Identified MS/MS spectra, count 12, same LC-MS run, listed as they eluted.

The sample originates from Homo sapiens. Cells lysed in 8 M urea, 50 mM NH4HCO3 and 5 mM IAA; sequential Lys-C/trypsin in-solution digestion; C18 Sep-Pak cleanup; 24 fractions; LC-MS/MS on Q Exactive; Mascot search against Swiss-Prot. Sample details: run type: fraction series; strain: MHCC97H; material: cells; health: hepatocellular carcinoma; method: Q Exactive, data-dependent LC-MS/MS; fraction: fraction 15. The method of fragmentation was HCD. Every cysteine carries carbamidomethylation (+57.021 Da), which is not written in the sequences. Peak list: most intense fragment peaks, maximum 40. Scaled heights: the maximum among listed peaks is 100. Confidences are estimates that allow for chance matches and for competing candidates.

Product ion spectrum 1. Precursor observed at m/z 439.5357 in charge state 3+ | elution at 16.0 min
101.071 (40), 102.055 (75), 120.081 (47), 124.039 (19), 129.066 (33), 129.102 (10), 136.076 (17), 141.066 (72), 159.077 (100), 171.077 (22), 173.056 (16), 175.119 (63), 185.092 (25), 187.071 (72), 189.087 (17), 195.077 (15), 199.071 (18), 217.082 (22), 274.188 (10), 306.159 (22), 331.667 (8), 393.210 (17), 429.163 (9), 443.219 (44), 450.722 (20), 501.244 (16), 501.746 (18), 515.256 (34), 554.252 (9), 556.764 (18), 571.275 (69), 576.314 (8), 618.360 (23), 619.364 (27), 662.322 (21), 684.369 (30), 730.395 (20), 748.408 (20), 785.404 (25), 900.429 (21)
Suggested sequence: GEETDTIQHMR (confident)
Elemental formula: C52H85N17O21S | Monoisotopic mass: 1315.5827 Da | Bond coverage: 9 of 10 | From protein: Carnitine O-palmitoyltransferase 1, liver isoform (CPT1A, P50416) | Position in protein: 319-329 | Protein's organism: Homo sapiens | Observed mass: 1315.585 Da | Residues whose order the peaks leave open: G1-E2
Annotated peaks: 101.071: imm Q, 102.055: imm E, 159.077: a2, 175.119: y1, 187.071: b2, 189.087: internal TD-CO, 199.071: internal TD-H2O, 217.082: internal TD, 306.159: y2, 393.210: y6(2+), 443.219: y3, 450.722: y7(2+), 501.244: y8(2+), 501.746: y8(2+) 13C, 554.252: y4-NH3, 556.764: y9-H2O(2+), 571.275: y4, 684.369: y5, 785.404: y6, 900.429: y7

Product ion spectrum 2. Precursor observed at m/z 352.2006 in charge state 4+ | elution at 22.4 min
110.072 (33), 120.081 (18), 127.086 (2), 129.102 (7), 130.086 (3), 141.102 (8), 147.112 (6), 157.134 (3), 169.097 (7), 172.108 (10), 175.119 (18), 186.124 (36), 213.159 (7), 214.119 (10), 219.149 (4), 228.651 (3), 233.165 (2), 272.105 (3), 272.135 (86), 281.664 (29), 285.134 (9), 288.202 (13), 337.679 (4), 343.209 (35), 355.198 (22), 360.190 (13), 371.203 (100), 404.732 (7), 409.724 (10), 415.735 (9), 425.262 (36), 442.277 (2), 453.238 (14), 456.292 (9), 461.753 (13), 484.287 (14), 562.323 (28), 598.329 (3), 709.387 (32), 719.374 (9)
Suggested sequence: RDVINVFHHLR (confident)
Elemental formula: C63H100N22O15 | Monoisotopic mass: 1404.7739 Da | Bond coverage: 9 of 10 | From protein: Cyclin-L1 (CCNL1, Q9UK58) | Position in protein: 147-157 | Protein's organism: Homo sapiens | Observed mass: 1404.773 Da | Residues whose order the peaks leave open: R1-D2
Annotated peaks: 110.072: imm H, 120.081: imm F, 175.119: y1, 186.124: internal NV-CO, 213.159: internal VI, 214.119: internal NV, 272.135: b2, 281.664: y4(2+), 285.134: internal FH, 288.202: y2, 343.209: a3, 355.198: y5(2+), 371.203: b3, 404.732: y6(2+), 425.262: y3, 453.238: y7-NH3(2+), 456.292: a4, 461.753: y7(2+), 484.287: b4, 562.323: y4, 598.329: b5, 709.387: y5

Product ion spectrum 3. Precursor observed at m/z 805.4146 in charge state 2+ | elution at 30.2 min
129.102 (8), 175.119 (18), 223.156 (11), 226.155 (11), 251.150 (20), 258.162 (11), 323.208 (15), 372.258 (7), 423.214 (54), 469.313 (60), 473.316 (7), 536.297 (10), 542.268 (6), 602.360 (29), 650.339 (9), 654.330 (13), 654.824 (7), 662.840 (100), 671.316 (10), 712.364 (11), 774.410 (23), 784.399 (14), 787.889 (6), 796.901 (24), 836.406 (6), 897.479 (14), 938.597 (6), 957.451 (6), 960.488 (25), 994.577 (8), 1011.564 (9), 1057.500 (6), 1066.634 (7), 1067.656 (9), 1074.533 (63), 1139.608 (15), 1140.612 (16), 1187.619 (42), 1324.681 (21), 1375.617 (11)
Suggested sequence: WVHLNWGDEGLKR (confident)
Elemental formula: C74H108N22O19 | Monoisotopic mass: 1608.8161 Da | Bond coverage: 9 of 12 | From protein: 7SK snRNA methylphosphate capping enzyme (MEPCE, Q7L2J0) | Position in protein: 586-598 | Protein's organism: Homo sapiens | Observed mass: 1608.815 Da | Residues whose order the peaks leave open: G7-D8, G10-K12
Annotated peaks: 175.119: y1, 223.156: internal HL-CO, 251.150: internal HL, 258.162: a2, 423.214: b3, 473.316: y4, 536.297: b4, 602.360: y5, 650.339: b5, 654.330: y11-NH3(2+), 662.840: y11(2+), 712.364: y12(2+), 774.410: y7, 796.901: p-NH3(2+), 960.488: y8, 1057.500: y9-NH3, 1074.533: y9, 1187.619: y10, 1324.681: y11

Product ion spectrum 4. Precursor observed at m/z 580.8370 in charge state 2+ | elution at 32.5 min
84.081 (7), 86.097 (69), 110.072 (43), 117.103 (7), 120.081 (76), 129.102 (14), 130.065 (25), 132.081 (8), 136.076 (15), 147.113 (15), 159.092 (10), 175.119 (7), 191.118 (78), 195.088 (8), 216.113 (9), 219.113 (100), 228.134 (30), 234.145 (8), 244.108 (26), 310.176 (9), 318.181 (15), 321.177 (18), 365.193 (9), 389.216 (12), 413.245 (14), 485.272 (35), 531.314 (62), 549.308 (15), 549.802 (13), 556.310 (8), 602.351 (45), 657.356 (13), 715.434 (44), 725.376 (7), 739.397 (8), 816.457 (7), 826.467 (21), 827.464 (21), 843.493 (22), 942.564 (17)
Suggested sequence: AFVQLAPLSSK (confident)
Elemental formula: C54H89N13O15 | Monoisotopic mass: 1159.6601 Da | Bond coverage: 8 of 10 | From protein: Host cell factor 1 (HCFC1, P51610) | Position in protein: 1207-1217 | Protein's organism: Homo sapiens | Observed mass: 1159.659 Da | Residues whose order the peaks leave open: A1-F2, P7-L8
Annotated peaks: 84.081: imm K-NH3, 86.097: imm L/I, 120.081: imm F, 129.102: y1-H2O, 147.113: y1, 191.118: a2, 219.113: b2, 228.134: internal VQ, 234.145: y2, 318.181: b3, 321.177: y3, 413.245: y8-H2O(2+), 531.314: y5, 602.351: y6, 715.434: y7, 826.467: y8-NH3, 827.464: y8-NH3 13C, 843.493: y8, 942.564: y9

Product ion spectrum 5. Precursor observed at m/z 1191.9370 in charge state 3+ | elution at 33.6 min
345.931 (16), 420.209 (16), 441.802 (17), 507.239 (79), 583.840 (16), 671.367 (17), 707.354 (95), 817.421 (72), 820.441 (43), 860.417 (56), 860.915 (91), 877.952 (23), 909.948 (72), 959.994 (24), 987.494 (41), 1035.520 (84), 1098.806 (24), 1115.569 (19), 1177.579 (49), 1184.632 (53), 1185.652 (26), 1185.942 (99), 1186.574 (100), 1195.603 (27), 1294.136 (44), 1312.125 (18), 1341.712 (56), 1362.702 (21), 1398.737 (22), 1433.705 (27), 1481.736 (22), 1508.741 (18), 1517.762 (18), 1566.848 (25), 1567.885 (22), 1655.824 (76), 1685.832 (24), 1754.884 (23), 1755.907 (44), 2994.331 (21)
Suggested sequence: TPLSAAAHTHPVYCVNVVGTQNAHNLISISTDGK picked at isotope +1 (fairly confident)
Elemental formula: C154H246N46O50S | Monoisotopic mass: 3571.7842 Da | Bond coverage: 10 of 33 | From protein: Cytoplasmic dynein 1 intermediate chain 2 (DYNC1I2, Q13409) | Position in protein: 373-406 | Protein's organism: Homo sapiens | Observed mass: 3572.789 Da (M+1 peak) | Residues whose order the peaks leave open: T1-H10, P11-V12, Y13-N16, G19-A23, H24-L26, S28-I29, T31-K34
Annotated peaks: 420.209: y4, 507.239: y5, 707.354: y7, 820.441: y8, 860.417: b16(2+), 860.915: b16(2+) 13C, 877.952: y17(2+), 909.948: b17(2+), 987.494: b10, 1184.632: y11, 1185.942: p-NH3(3+), 1186.574: b23-NH3(2+), 1195.603: y22(2+), 1312.125: b25-NH3(2+), 1433.705: b27(2+), 1655.824: y16, 1754.884: y17

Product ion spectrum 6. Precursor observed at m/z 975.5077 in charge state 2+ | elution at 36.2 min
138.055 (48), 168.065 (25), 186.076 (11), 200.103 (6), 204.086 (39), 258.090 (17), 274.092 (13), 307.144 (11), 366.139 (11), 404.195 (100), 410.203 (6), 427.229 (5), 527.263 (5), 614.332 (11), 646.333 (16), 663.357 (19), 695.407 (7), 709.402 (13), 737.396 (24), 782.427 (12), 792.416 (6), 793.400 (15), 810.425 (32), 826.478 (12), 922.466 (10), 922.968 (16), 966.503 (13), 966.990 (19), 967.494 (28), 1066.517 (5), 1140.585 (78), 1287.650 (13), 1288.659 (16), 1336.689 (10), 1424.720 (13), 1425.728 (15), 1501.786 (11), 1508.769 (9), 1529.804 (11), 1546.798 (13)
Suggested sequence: QANLVHFPPGFQPIPCK (confident)
Elemental formula: C91H136N24O22S | Monoisotopic mass: 1948.9982 Da | Bond coverage: 8 of 16 | From protein: Signal recognition particle subunit SRP68 (SRP68, Q9UHB9) | Position in protein: 571-587 | Protein's organism: Homo sapiens | Observed mass: 1949.001 Da | Residues whose order the peaks leave open: Q1-A2, N3-L4, P8-Q12, P13-I14, C16-K17
Annotated peaks: 200.103: b2, 258.090: internal PC, 307.144: y2, 404.195: y3, 410.203: b4-NH3, 427.229: b4, 527.263: internal PPGFQ, 614.332: y5, 646.333: b6-NH3, 663.357: b6, 782.427: a7, 792.416: b7-H2O, 793.400: b7-NH3, 810.425: b7, 966.503: p-H2O(2+), 966.990: p-NH3(2+), 967.494: p-NH3(2+) 13C, 1140.585: y10, 1287.650: y11, 1288.659: y11 13C, 1336.689: b12, 1424.720: y12, 1425.728: y12 13C

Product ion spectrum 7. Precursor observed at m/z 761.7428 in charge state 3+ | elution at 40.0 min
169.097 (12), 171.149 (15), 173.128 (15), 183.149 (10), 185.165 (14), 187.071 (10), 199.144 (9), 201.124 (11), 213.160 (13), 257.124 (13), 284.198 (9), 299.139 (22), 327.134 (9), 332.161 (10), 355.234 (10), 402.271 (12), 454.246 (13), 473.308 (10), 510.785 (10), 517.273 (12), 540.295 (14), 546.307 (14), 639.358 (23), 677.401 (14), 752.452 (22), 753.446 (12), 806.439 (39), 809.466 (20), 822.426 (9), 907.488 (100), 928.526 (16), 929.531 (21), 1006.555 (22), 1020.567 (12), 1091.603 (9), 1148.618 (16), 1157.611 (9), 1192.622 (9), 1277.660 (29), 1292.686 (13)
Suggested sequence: VVGFHVLGPNAGEVTQ(deam)GFAAALK (confident)
Elemental formula: C105H163N27O30 | Monoisotopic mass: 2282.2059 Da | Bond coverage: 14 of 22 | From protein: Thioredoxin reductase 1, cytoplasmic (TXNRD1, Q16881) | Position in protein: 585-607 | Protein's organism: Homo sapiens | Observed mass: 2282.207 Da | Residues whose order the peaks leave open: G3-H5, P9-N10, G17-F18, A20-K23
Annotated peaks: 171.149: a2, 173.128: internal VT-CO, 185.165: internal VL-CO, 187.071: internal GE, 199.144: b2, 201.124: internal VT, 213.160: internal VL, 402.271: y4, 454.246: y9(2+), 473.308: y5, 510.785: b10(2+), 540.295: b5, 546.307: b11(2+), 639.358: b6, 677.401: y7, 752.452: b7, 806.439: y8, 809.466: b8, 907.488: y9, 1006.555: y10, 1020.567: b10, 1091.603: b11, 1148.618: b12, 1192.622: y12, 1277.660: b13

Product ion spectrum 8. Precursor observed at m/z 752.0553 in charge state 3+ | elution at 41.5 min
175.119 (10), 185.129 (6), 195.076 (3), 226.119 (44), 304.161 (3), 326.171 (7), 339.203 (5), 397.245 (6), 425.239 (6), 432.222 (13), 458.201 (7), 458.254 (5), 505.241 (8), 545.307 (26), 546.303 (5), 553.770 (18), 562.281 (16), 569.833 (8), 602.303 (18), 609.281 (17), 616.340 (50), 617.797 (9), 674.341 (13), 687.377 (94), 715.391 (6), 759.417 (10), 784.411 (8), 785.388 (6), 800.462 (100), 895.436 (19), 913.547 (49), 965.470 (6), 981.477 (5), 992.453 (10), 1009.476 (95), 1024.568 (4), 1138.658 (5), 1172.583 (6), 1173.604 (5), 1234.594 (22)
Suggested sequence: (ac)-QLTVQMMQNPQILAALQER (fairly confident)
Elemental formula: C96H164N28O30S2 | Monoisotopic mass: 2253.1610 Da | Bond coverage: 9 of 18 | From protein: Nucleosome assembly protein 1-like 1 (NAP1L1, P55209) | Position in protein: 37-55 | Protein's organism: Homo sapiens | Observed mass: 2253.144 Da | Residues whose order the peaks leave open: Q1-N9, P10-Q11
Annotated peaks: 175.119: y1, 185.129: internal LA, 226.119: internal PQ, 304.161: y2, 339.203: internal PQI, 432.222: y3, 545.307: y4, 569.833: y10(2+), 616.340: y5, 687.377: y6, 800.462: y7, 913.547: y8, 1024.568: y9-NH3, 1138.658: y10

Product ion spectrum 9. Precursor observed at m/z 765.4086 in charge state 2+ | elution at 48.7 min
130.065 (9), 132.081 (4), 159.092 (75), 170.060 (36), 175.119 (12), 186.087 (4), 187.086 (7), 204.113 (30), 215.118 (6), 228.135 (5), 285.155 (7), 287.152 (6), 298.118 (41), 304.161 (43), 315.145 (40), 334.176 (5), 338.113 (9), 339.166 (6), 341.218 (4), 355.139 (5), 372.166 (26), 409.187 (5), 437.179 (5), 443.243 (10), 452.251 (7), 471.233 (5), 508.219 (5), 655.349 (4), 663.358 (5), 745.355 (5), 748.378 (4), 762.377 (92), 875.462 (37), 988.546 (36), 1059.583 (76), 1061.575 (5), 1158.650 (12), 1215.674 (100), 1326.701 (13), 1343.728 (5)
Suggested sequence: WQGVALLPFVDER (confident)
Elemental formula: C72H108N18O19 | Monoisotopic mass: 1528.8038 Da | Bond coverage: 9 of 12 | From protein: 5'-3' exoribonuclease 2 (XRN2, Q9H0D6) | Position in protein: 644-656 | Protein's organism: Homo sapiens | Observed mass: 1528.803 Da | Residues whose order the peaks leave open: P8-D11
Annotated peaks: 159.092: imm W, 175.119: y1, 186.087: internal QG, 228.135: internal GVA, 285.155: internal QGV, 287.152: a2, 298.118: b2-NH3, 304.161: y2, 315.145: b2, 341.218: internal GVAL, 355.139: b3-NH3, 372.166: b3, 443.243: a4, 471.233: b4, 663.358: y12-H2O(2+), 745.355: y6-NH3, 762.377: y6, 875.462: y7, 988.546: y8, 1059.583: y9, 1158.650: y10, 1215.674: y11, 1326.701: y12-NH3, 1343.728: y12

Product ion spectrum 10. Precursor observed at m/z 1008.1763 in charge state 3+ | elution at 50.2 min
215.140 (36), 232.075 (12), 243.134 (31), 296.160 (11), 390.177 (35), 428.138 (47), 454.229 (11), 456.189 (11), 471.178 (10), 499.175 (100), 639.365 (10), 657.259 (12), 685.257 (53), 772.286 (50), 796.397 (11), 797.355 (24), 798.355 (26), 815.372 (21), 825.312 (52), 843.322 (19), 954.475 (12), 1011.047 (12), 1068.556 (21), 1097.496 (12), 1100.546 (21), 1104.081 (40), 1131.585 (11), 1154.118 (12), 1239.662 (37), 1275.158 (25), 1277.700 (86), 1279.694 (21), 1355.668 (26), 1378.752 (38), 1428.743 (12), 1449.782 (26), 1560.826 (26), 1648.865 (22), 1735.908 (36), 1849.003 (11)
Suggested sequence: ELACAGNVADATLSAQATPLLHALTAAHAY picked at isotope +1 (fairly confident)
Elemental formula: C131H209N37O43S | Monoisotopic mass: 3020.5026 Da | Bond coverage: 12 of 29 | From protein: E3 ubiquitin-protein ligase HUWE1 (HUWE1, Q7Z6Z7) | Position in protein: 873-902 | Protein's organism: Homo sapiens | Observed mass: 3021.507 Da (M+1 peak) | Residues whose order the peaks leave open: E1-L2, A3-V8, A11-T12, A15-Q16, P19-L21, H22-A27, H28-Y30
Annotated peaks: 215.140: a2, 232.075: internal AC, 243.134: b2, 296.160: b3-H2O, 390.177: y3, 456.189: b4-H2O, 639.365: y12(2+), 797.355: b8-H2O, 798.355: b8-NH3, 815.372: b8, 954.475: y9, 1011.047: y20(2+), 1068.556: y21(2+), 1104.081: y22(2+), 1277.700: y12, 1378.752: y13, 1449.782: y14, 1560.826: y15-NH3, 1648.865: y16, 1735.908: y17, 1849.003: y18

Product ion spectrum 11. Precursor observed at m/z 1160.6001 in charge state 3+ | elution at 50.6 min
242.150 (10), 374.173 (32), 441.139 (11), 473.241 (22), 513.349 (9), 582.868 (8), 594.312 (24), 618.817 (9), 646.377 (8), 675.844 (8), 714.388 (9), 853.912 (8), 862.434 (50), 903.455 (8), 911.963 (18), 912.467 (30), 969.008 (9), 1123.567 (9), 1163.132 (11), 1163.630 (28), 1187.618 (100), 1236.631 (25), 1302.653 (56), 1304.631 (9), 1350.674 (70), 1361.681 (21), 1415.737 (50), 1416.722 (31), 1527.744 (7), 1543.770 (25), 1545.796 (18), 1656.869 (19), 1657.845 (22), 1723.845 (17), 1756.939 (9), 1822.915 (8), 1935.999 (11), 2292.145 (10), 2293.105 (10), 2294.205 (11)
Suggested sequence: LTRPGSSYFNLNPFEVLQIDPEVTDEEIKK picked at isotope +1 (fairly confident)
Elemental formula: C157H244N38O51 | Monoisotopic mass: 3477.7668 Da | Bond coverage: 11 of 29 | From protein: DnaJ homolog subfamily C member 8 (DNAJC8, O75937) | Position in protein: 46-75 | Protein's organism: Homo sapiens | Observed mass: 3478.778 Da (M+1 peak) | Residues whose order the peaks leave open: L1-Y8, F9-N10, P13-E15, P21-D25, E26-K30
Annotated peaks: 242.150: internal LQ, 374.173: internal PFE, 473.241: internal PFEV, 594.312: y10(2+), 618.817: b11(2+), 646.377: y5, 675.844: b12(2+), 853.912: b15-NH3(2+), 862.434: b8, 903.455: b16-NH3(2+), 911.963: b16(2+), 912.467: b16(2+) 13C, 1123.567: b10, 1187.618: y10, 1236.631: b11, 1302.653: y11, 1350.674: b12, 1415.737: y12, 1543.770: y13, 1545.796: y27-H2O(2+), 1656.869: y14, 1657.845: b29-H2O(2+), 1723.845: b15, 1822.915: b16, 1935.999: b17, 2292.145: b20

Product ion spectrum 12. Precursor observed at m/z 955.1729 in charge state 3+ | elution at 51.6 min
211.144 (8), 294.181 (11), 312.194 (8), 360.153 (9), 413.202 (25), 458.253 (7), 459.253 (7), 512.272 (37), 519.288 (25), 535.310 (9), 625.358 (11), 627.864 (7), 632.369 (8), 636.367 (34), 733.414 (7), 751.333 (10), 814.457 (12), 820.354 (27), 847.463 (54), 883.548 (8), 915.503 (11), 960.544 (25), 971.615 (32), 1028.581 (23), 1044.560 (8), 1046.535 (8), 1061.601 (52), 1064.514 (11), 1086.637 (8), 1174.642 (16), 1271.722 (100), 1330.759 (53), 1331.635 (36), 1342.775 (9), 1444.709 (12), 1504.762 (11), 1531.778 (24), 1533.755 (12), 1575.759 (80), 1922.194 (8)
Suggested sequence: (ac)-QSTLVIAEHANDSLAPITLNTITAATR (fairly confident)
Elemental formula: C123H207N35O43 | Monoisotopic mass: 2862.5087 Da | Bond coverage: 8 of 26 | From protein: Electron transfer flavoprotein subunit alpha, mitochondrial (ETFA, P13804) | Position in protein: 20-46 | Protein's organism: Homo sapiens | Observed mass: 2862.497 Da | Residues whose order the peaks leave open: Q1-L14, P16-I17, T23-R27
Annotated peaks: 211.144: internal PI, 519.288: y5, 627.864: y12-NH3(2+), 632.369: y6, 636.367: y12(2+), 733.414: y7, 847.463: y8, 960.544: y9, 1044.560: y10-NH3, 1046.535: y20-NH3(2+), 1061.601: y10, 1271.722: y12, 1342.775: y13, 1575.759: b15-NH3